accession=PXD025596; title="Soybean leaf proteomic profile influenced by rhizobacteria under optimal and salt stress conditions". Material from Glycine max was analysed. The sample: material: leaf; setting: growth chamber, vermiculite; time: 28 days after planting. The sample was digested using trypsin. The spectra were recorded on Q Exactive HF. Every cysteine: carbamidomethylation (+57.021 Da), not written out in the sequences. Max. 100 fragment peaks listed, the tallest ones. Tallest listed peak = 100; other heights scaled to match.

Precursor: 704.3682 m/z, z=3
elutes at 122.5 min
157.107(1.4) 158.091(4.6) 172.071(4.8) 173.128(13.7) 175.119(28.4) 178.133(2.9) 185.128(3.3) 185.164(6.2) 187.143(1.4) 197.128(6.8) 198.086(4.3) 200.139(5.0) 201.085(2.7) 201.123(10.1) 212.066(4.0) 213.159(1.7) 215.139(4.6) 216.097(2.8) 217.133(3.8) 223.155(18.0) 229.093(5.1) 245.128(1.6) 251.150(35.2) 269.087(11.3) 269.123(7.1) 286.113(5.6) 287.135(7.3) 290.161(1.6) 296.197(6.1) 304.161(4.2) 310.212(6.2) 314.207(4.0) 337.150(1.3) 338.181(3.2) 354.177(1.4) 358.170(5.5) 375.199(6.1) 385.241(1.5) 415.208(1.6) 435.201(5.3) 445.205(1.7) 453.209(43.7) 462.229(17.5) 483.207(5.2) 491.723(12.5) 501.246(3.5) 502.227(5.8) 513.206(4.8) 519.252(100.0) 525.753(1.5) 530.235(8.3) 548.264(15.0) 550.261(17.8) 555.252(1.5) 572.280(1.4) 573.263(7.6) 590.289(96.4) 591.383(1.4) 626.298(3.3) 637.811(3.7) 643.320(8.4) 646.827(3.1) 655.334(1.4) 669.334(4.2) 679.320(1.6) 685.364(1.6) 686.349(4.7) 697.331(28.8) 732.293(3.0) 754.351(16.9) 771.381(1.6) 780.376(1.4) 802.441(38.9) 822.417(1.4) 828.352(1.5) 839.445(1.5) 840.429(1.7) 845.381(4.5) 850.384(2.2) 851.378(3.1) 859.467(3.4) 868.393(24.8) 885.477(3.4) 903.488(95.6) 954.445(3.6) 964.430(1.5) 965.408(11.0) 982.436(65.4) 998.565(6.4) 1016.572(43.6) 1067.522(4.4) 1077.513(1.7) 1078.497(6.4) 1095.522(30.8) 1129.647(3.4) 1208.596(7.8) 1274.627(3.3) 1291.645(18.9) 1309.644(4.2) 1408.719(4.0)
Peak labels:
mz,ion
175.119,y1 +R
304.161,y2 +E
375.199,y3 +A
462.229,y4 +S
519.252,y5 +G
590.289,y6 +A
802.441,y8 +VI
903.488,y9 +T
1016.572,y10 +L
1129.647,y11 +L
251.150,b2 +HL
338.181,b3 +S
453.209,b4 +D
550.261,b5 +P
697.331,b6 +F
754.351,b7 +G
868.393,b8 +N
982.436,b9 +N
491.723,b9 2+
1095.522,b10 +L
548.264,b10 2+
1208.596,b11 +L
1309.644,b12 +T
655.334,b12 2+
1408.719,b13 +V
157.107,y1-H2O
158.091,y1-NH3
287.135,y2-NH3
358.170,y3-NH3
445.205,y4-NH3
501.246,y5-H2O
502.227,y5-NH3
572.280,y6-H2O
573.263,y6-NH3
685.364,y7-H2O
686.349,y7-NH3
885.477,y9-H2O
998.565,y10-H2O
435.201,b4-H2O
679.320,b6-H2O
850.384,b8-H2O
964.430,b9-H2O
965.408,b9-NH3
483.207,b9-NH3 2+
1077.513,b10-H2O
1078.497,b10-NH3
1291.645,b12-H2O
223.155,a2
669.334,a6
954.445,a9
1067.522,a10
172.071,internal-GN
173.128,internal-LS-CO
185.128,internal-IA
185.164,internal-VI-CO
187.143,internal-LT-CO
197.128,internal-LT-H2O
198.086,internal-AGS-H2O
201.085,internal-AE
201.123,internal-LS
213.159,internal-VI
215.139,internal-LT
216.097,internal-AGS
217.133,internal-PF-CO
229.093,internal-NN
245.128,internal-PF
286.113,internal-GNN
296.197,internal-LTV-H2O
314.207,internal-LTV
385.241,internal-TVIA
530.235,internal-PFGNN
643.320,internal-PFGNNL
Ranked matches:
1. HLSDPFGNNLLTVIAGSAER, 0.99
Modifications: none
Cleavages seen: 18 of 19
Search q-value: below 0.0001
Residues the ladder does not order: H1-L2